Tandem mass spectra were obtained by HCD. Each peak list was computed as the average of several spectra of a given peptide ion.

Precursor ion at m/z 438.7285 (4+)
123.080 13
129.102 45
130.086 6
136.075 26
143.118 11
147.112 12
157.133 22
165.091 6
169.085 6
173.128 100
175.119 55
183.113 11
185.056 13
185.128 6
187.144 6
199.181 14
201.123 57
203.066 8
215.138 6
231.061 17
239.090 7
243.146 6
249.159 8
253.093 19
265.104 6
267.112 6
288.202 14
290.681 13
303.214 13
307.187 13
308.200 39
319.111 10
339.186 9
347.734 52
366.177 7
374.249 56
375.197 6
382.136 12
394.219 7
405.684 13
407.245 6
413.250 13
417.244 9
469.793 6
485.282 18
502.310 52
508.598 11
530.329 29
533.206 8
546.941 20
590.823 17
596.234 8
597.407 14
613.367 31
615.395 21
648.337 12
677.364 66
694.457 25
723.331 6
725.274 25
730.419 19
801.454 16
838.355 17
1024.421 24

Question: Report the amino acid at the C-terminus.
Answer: R = arginine.

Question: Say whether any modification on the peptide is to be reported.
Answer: No reportable modification.

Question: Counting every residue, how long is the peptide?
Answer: Its length is 15 residues.

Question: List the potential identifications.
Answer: IDDIDHEIADLQAKR - near certain

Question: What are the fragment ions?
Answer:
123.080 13 ?
129.102 45 ?
130.086 6 ?
136.075 26 ?
143.118 11 ?
147.112 12 ?
157.133 22 ?
165.091 6 ?
169.085 6 ?
173.128 100 ?
175.119 55 y1
183.113 11 ?
185.056 13 ?
185.128 6 ?
187.144 6 ?
199.181 14 ?
201.123 57 a2
203.066 8 ?
215.138 6 ?
231.061 17 ?
239.090 7 ?
243.146 6 y4-NH3(2+)
249.159 8 ?
253.093 19 ?
265.104 6 ?
267.112 6 ?
288.202 14 ?
290.681 13 ?
303.214 13 y2
307.187 13 ?
308.200 39 y5(2+)
319.111 10 ?
339.186 9 ?
347.734 52 ?
366.177 7 int. IDH
374.249 56 y3
375.197 6 ?
382.136 12 int. DHE
394.219 7 y10(3+)
405.684 13 ?
407.245 6 ?
413.250 13 ?
417.244 9 ?
469.793 6 ?
485.282 18 y4-NH3
502.310 52 y4
508.598 11 y13(3+)
530.329 29 ?
533.206 8 ?
546.941 20 y14(3+)
590.823 17 y10(2+)
596.234 8 ?
597.407 14 ?
613.367 31 ?
615.395 21 y5
648.337 12 y11(2+)
677.364 66 ?
694.457 25 ?
723.331 6 ?
725.274 25 ?
730.419 19 y6
801.454 16 y7
838.355 17 b7
1024.421 24 ?

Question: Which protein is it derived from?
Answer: Proline/betaine transporter (proP, P0C0L7), residues 474 to 488.

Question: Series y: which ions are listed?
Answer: y1, y2, y3, y4, y5, y6, y7, y10, y11, y13 and y14.